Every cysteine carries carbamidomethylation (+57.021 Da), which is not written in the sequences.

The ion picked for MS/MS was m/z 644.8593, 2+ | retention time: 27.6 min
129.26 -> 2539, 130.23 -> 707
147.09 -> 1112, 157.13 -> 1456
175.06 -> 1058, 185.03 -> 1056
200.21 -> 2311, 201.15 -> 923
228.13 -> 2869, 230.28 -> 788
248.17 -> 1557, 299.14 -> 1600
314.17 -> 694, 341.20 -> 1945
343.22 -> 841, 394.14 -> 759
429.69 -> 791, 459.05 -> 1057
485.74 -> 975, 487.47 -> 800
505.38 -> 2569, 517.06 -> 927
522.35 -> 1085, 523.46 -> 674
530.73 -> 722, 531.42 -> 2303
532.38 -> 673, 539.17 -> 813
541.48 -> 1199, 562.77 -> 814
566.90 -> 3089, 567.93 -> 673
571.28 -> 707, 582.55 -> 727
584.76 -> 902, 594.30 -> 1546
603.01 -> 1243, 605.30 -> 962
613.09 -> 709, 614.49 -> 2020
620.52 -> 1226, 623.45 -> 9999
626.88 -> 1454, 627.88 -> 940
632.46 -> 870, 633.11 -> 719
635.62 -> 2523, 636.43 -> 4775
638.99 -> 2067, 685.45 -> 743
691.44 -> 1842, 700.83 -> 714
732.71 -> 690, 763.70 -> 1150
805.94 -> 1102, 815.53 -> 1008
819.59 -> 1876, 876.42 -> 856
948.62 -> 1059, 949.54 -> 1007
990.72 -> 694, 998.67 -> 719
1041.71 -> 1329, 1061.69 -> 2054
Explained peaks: 147.09 y1+ +K | 248.17 y2+ +T | 505.38 y4+ +EK | 620.52 y5+ +D | 691.44 y6+ +A | 819.59 y7+ +K | 948.62 y8+ +E | 1061.69 y9+ +L | 531.42 y9++ | 566.90 y10++ +A | 157.13 b1+ +[Carbamyl]-L | 228.13 b2+ +A | 341.20 b3+ +L | 1041.71 b9+ | 230.28 y2-H2O+ | 487.47 y4-H2O+ | 200.21 a2+ | 129.26 a1+ or y1-H2O+
Assignment: [Carbamyl]-LALEKADEKTK
Confidence in the match: 85%
PTMs: carbamylation on the N-terminus
Elemental formula: C55H97N15O20
Matched intensity: 36%
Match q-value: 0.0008
Protein: DUF305 domain-containing protein (BK022_13360, A0A1S1P4R1)
Protein positions: 62-72
Order not shown by the fragments: E8-K9

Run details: Species: Methylorubrum extorquens PA1. Recorded for this sample: strain: PA1; material: bacterial cells; setting: in planta (Arabidopsis thaliana phyllosphere). Digestion: trypsin. Spectra were acquired by HCD fragmentation; the instrument was Orbitrap Fusion. Fragments were measured at unit resolution, so match them within 0.5 m/z.